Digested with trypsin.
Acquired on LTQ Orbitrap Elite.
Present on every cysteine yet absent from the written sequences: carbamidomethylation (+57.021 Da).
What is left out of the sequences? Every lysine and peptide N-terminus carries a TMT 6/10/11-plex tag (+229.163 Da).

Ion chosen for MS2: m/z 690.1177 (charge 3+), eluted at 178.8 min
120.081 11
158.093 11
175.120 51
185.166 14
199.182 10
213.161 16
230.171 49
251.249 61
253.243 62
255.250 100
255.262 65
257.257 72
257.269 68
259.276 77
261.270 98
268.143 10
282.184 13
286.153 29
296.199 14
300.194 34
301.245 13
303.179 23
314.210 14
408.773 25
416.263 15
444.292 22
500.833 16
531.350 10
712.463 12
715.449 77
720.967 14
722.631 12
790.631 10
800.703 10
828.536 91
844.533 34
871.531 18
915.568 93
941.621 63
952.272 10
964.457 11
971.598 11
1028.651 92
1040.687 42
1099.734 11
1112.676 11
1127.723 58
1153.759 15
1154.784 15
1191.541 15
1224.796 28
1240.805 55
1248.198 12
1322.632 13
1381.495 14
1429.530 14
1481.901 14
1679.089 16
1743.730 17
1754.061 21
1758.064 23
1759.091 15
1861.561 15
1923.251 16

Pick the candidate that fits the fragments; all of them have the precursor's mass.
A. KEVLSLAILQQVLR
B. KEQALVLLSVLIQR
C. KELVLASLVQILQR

B. The counts of b and y ions that match are 2 for A, 16 for B and 4 for C.

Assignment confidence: secure
Fragment matches:
158.093,y1-NH3
175.120,y1
185.166,internal LV-CO
213.161,internal LV
230.171,whole tag
282.184,internal LSV-H2O
286.153,y2-NH3
296.199,internal LLS-H2O
300.194,internal LSV
303.179,y2
314.210,internal LLS
416.263,y3
715.449,y6
720.967,b9++
828.536,y7
844.533,b3
915.568,b4
941.621,y8
1028.651,b5
1040.687,y9
1099.734,a6
1127.723,b6
1153.759,y10
1224.796,y11
1240.805,b7
1481.901,y13